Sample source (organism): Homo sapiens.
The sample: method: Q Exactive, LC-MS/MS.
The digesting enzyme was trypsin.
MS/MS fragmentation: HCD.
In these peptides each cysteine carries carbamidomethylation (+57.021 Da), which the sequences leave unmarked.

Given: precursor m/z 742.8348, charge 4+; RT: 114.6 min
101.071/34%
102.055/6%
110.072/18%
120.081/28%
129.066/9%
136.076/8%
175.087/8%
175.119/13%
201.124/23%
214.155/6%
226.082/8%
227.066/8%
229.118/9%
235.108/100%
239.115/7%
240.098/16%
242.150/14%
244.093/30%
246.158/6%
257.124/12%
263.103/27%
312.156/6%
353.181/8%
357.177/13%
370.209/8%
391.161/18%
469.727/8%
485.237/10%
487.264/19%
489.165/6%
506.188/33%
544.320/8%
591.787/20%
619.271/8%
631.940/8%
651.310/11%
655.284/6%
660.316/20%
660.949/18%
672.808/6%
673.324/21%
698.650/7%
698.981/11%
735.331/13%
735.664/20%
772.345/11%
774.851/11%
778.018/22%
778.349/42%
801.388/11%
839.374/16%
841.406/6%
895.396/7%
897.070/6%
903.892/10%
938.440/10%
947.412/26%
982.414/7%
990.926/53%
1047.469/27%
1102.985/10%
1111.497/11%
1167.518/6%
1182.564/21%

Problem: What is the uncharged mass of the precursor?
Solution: Neutral mass = 4 × (m/z − 1.00728) = 2967.310 Da.

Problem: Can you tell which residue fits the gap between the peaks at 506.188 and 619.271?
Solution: The gap equals 113.083 and corresponds to leucine or isoleucine (L/I), which has a residue mass of 113.084.

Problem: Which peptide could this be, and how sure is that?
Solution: DFQDIQQLSSEENDHPFHQGEGPGTR
Probability correct: 99%
Other possibilities: none close

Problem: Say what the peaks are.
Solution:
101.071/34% [Q immonium]
102.055/6% [E immonium]
110.072/18% [H immonium]
120.081/28% [F immonium]
129.066/9% [?]
136.076/8% [?]
175.087/8% [?]
175.119/13% [y1]
201.124/23% [internal LS]
214.155/6% [internal IQ-CO]
226.082/8% [?]
227.066/8% [?]
229.118/9% [internal DI]
235.108/100% [a2]
239.115/7% [?]
240.098/16% [?]
242.150/14% [internal IQ]
244.093/30% [internal QD]
246.158/6% [?]
257.124/12% [internal QQ]
263.103/27% [b2]
312.156/6% [?]
353.181/8% [?]
357.177/13% [internal QDI]
370.209/8% [internal IQQ]
391.161/18% [b3]
469.727/8% [y9^2+]
485.237/10% [internal QDIQ]
487.264/19% [y5]
489.165/6% [b4-NH3]
506.188/33% [b4]
544.320/8% [?]
591.787/20% [y11^2+]
619.271/8% [b5]
631.940/8% [y17^3+]
651.310/11% [y12-H2O^2+]
655.284/6% [?]
660.316/20% [y12^2+]
660.949/18% [y18^3+]
672.808/6% [?]
673.324/21% [y7]
698.650/7% [y19^3+]
698.981/11% [y19^3+ M+1]
735.331/13% [?]
735.664/20% [?]
772.345/11% [?]
774.851/11% [y14^2+]
778.018/22% [?]
778.349/42% [?]
801.388/11% [y8]
839.374/16% [y15^2+]
841.406/6% [?]
895.396/7% [?]
897.070/6% [?]
903.892/10% [y16^2+]
938.440/10% [y9]
947.412/26% [y17^2+]
982.414/7% [y18-NH3^2+]
990.926/53% [y18^2+]
1047.469/27% [y19^2+]
1102.985/10% [y20-NH3^2+]
1111.497/11% [y20^2+]
1167.518/6% [?]
1182.564/21% [y11]

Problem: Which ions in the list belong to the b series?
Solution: b2, b3, b4 and b5.